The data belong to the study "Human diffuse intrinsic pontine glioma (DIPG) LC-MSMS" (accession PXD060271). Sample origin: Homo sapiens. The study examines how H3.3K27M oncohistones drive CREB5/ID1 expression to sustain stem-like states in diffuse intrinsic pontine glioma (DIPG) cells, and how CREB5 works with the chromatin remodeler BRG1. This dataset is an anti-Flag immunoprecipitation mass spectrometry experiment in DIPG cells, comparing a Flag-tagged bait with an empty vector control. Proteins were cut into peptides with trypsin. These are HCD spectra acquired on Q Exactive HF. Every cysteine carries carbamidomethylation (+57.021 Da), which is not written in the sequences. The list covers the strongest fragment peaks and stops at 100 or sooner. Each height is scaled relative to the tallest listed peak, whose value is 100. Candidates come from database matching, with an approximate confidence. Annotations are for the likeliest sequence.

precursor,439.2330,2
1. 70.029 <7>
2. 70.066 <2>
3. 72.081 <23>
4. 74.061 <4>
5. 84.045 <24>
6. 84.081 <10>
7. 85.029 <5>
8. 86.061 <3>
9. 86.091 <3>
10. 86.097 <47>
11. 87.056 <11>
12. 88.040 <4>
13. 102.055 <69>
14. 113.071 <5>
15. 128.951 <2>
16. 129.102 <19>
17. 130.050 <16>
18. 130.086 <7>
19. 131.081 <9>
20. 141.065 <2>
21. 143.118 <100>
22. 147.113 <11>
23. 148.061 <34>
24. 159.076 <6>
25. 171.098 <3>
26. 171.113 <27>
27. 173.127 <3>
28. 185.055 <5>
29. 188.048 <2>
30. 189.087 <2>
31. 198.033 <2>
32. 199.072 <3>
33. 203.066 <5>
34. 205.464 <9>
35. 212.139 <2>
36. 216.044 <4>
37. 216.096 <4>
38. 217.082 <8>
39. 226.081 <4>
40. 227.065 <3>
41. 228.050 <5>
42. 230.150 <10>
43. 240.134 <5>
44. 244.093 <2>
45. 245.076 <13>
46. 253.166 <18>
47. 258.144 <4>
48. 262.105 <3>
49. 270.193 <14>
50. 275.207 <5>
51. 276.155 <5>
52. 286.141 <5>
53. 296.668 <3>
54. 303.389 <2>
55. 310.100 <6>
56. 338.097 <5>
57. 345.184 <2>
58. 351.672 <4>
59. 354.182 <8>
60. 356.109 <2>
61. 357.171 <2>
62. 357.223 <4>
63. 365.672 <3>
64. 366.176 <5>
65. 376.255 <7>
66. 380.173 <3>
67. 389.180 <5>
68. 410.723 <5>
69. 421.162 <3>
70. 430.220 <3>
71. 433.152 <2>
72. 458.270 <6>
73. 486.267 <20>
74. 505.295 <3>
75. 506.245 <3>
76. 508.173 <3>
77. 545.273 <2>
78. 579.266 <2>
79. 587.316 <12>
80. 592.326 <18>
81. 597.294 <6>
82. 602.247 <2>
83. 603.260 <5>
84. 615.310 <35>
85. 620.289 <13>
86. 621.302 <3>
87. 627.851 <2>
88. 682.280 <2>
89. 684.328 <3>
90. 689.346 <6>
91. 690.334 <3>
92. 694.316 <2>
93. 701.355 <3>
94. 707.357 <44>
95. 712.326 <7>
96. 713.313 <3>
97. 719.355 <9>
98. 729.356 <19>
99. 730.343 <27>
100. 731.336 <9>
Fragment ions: 143.12 = a2, 102.06 = imm(E), 86.10 = imm(L/I), 707.36 = y6, 171.11 = b2, 84.05 = imm(E-H2O), 129.10 = y1-H2O, 592.33 = y5, 147.11 = y1, 84.08 = imm(K-NH3), 354.18 = y6^2, 376.26 = y3, 130.09 = y1-NH3, 689.35 = y6-H2O, 286.14 = b3, 410.72 = y7^2, 603.26 = b6, 275.21 = y2, 74.06 = imm(T), 88.04 = imm(D), 258.14 = a3, 690.33 = y6-NH3, 296.67 = y5^2, 505.30 = y4
Call: GLDSETKK [probable, 90%]
Bonds covered: 7 of 7 | Species: Homo sapiens | Order not shown by the fragments: none